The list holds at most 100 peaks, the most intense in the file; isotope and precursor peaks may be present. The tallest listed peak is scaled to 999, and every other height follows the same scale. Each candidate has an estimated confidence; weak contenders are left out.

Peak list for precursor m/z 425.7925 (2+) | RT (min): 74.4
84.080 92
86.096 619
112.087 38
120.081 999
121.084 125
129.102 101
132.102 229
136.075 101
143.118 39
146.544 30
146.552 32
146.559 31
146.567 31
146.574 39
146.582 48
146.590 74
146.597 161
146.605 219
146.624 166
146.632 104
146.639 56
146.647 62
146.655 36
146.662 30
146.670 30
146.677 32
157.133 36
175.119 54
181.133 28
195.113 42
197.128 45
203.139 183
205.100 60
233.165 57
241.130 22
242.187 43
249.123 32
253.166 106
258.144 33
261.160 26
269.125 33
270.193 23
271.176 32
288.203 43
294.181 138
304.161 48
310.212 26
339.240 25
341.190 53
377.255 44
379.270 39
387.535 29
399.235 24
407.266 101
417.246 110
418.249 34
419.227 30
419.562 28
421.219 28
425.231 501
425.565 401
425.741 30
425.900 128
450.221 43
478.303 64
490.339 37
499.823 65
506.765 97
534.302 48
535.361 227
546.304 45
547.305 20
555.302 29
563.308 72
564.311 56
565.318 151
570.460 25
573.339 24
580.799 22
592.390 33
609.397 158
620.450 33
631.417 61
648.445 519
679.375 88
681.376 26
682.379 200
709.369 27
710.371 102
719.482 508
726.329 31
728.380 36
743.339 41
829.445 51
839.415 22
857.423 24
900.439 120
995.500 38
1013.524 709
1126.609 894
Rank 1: KLPPVLAI
ID confidence: 0.98
Lower-ranked matches: nothing close
PTMs: none; Chemical formula: C42H75N9O9; Precursor error: +2.0 ppm; Intensity explained: 28%; Cleavages seen: 5 of 7; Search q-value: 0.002; Observed mass: 849.570 Da
Fragment ions:
86.096	imm(L/I)
648.445	b6
719.482	b7
132.102	y1
535.361	b5
203.139	y2
609.397	y6
294.181	internal PPV
407.266	internal LPPV
84.080	imm(K-NH3)
478.303	internal PPVLA
631.417	b6-NH3
242.187	b2
620.450	a6
310.212	internal PVL
339.240	b3
Probable co-eluting peptide: FLREYFERL (3+), giving b2 261.160, y2 288.203, y3 417.246, b4 546.304, y4 564.311, b5 709.369

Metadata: Origin (species): Homo sapiens. Conditions of this sample: run type: fraction series; strain: SK-N-MC expressing HLA-A*02:01; material: cells; health: Ewing sarcoma; treatment: untreated; extract: HLA class I peptides (bb7.2 immunoprecipitation); fraction: 9. The peptides were analyzed without enzymatic digestion. Spectrometer: Orbitrap Fusion.